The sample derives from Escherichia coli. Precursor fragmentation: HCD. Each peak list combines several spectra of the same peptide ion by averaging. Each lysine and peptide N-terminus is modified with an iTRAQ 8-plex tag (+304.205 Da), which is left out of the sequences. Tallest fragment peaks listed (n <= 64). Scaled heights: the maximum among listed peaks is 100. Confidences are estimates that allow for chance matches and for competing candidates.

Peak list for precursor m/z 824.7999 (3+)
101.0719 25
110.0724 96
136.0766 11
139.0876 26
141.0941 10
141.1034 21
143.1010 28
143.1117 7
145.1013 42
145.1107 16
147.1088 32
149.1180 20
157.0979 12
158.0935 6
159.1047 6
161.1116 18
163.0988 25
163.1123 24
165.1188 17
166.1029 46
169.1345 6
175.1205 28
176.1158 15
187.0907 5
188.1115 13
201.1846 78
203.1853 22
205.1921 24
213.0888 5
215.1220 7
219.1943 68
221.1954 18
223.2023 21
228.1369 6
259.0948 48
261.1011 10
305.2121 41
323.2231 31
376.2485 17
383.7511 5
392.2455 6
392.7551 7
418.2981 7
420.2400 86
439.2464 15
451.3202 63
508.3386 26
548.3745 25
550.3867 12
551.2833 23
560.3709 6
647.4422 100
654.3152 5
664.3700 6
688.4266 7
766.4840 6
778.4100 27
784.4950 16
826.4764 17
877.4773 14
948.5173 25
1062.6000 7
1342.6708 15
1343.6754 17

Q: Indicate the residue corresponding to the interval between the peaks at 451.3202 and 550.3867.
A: The peaks are 99.0665 apart, matching valine (V) with residue mass 99.0684.

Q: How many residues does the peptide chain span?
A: The peptide has 17 residues.

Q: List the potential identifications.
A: N(deam)MINVALNNGTLQHPVK
ID confidence: 0.99

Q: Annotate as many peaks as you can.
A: 101.0719 immonium Q | 110.0724 immonium H | 305.2121 whole tag | 392.2455 a1 | 392.7551 y4^2+ | 420.2400 b1 | 451.3202 y1 | 550.3867 y2 | 551.2833 b2 | 647.4422 y3 | 664.3700 b3 | 766.4840 y4-18 | 778.4100 b4 | 784.4950 y4 | 877.4773 b5 | 948.5173 b6

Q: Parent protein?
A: Small ribosomal subunit protein uS5 (rpsE, P0A7W1), residues 70 to 86.